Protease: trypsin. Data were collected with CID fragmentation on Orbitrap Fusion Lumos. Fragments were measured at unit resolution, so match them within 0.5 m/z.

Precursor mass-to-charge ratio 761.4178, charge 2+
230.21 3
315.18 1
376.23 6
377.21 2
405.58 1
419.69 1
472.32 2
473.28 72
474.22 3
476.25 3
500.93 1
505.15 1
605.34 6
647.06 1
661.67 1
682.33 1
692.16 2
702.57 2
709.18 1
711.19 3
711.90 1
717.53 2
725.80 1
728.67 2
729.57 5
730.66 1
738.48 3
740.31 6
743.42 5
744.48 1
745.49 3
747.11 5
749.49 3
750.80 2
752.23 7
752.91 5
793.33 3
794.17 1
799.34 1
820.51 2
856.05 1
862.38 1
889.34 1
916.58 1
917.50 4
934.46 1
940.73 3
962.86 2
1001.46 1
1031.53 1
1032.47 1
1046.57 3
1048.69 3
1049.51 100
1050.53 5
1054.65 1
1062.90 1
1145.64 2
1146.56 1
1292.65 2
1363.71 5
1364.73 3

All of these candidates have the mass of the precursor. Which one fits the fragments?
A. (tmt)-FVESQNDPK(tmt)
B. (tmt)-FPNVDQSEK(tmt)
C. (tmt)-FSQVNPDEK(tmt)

Choice A ((tmt)-FVESQNDPK(tmt)). Matched b and y ions per candidate: 13 for A, 8 for B and 6 for C.

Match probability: 99%
Explained peaks:
ion	m/z
b7	1049.51
y2	473.28
b3	605.34
y1	376.23
b7 13C	1050.53
y7	1046.57
b2	476.25
y2 13C	474.22
b1	377.21
y8	1145.64